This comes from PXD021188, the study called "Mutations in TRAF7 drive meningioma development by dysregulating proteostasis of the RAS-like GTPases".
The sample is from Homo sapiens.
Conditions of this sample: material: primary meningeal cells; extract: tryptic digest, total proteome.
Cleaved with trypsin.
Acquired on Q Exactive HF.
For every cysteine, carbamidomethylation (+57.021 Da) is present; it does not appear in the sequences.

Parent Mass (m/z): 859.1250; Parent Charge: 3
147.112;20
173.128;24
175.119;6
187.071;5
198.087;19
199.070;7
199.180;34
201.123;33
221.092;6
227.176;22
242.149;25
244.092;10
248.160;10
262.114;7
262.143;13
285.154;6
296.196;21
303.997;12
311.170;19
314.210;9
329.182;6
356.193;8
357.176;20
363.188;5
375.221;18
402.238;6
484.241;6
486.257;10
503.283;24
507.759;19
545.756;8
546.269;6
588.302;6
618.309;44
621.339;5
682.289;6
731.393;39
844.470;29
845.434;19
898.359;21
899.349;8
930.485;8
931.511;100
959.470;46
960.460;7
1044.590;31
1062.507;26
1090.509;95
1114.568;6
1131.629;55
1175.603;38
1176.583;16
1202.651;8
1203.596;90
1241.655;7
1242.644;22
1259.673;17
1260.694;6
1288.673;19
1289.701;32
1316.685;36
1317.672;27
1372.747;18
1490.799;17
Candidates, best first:
1. FNVNRVDNMIIQSISLLDQLDK [confident, 99%]
Modified residues: none | Formula: C112H187N31O36S | Mass error: +2.2 ppm | Bonds covered: 16 of 21 | Neutral mass: 2574.353 Da
What each peak is: y8 (931.511); b9 (1090.509); b10 (1203.596); y10 (1131.629); b8 (959.470); y5 (618.309); y6 (731.393); a10 (1175.603); b11 (1316.685); II-CO internal (199.180); SI internal (201.123); y9 (1044.590); y7 (844.470); a9 (1062.507); IQ internal (242.149); SI-CO internal (173.128); y4 (503.283); y11-NH3 (1242.644); II internal (227.176); ISL-H2O internal (296.196); y1 (147.112); LDQ internal (357.176); IQS-H2O internal (311.170); b7 (845.434); a11 (1288.673); y12 (1372.747); y3 (375.221); y11 (1259.673); y2 (262.143); DQ internal (244.092); y4-NH3 (486.257); ISL internal (314.210); b9^2 (545.756); y11-H2O (1241.655); b2 (262.114); IQS internal (329.182); y11-H2O^2 (621.339)